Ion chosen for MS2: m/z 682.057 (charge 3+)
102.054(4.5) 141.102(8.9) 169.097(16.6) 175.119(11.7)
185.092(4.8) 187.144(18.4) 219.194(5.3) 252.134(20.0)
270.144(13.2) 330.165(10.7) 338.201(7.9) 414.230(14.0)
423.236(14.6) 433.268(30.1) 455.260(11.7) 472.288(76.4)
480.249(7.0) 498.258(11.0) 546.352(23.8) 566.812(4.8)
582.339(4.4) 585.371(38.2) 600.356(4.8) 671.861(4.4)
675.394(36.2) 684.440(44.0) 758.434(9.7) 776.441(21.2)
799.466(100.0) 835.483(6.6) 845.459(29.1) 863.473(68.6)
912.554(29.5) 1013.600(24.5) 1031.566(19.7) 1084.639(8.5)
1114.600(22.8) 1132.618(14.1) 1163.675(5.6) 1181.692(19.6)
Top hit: [+304.2054]-QLETSPATIDVLPSIR, very strong, 99%
Calculated monoisotopic mass: 2043.1519 Da; Share of listed intensity explained: 90%; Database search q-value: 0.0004; From protein: FMN hydroxy acid dehydrogenase domain-containing protein (PTTT1_LOCUS47036, A0A8J9SF58); Protein's organism: Phaeodactylum tricornutum
What each peak is:
102.054(4.5) [immonium E] 141.102(8.9) [int PA-CO] 169.097(16.6) [int PA] 175.119(11.7) [y1]
185.092(4.8) [int SP] 187.144(18.4) [?] 219.194(5.3) [?] 252.134(20.0) [int PAT-H2O]
270.144(13.2) [int PAT] 330.165(10.7) [int TID] 338.201(7.9) [?] 414.230(14.0) [?]
423.236(14.6) [?] 433.268(30.1) [b1] 455.260(11.7) [y4-NH3] 472.288(76.4) [y4]
480.249(7.0) [?] 498.258(11.0) [int PATID] 546.352(23.8) [b2] 566.812(4.8) [?]
582.339(4.4) [y11-H2O++] 585.371(38.2) [y5] 600.356(4.8) [?] 671.861(4.4) [?]
675.394(36.2) [b3] 684.440(44.0) [y6] 758.434(9.7) [b4-H2O] 776.441(21.2) [b4]
799.466(100.0) [y7] 835.483(6.6) [a5] 845.459(29.1) [b5-H2O] 863.473(68.6) [b5]
912.554(29.5) [y8] 1013.600(24.5) [y9] 1031.566(19.7) [b7] 1084.639(8.5) [y10]
1114.600(22.8) [b8-H2O] 1132.618(14.1) [b8] 1163.675(5.6) [y11-H2O] 1181.692(19.6) [y11]

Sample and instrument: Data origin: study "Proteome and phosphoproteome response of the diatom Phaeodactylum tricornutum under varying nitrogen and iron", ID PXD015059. The sample originates from Phaeodactylum tricornutum. Experimental condition: material: cells. Digestion: trypsin. The instrument used was LTQ Orbitrap Velos.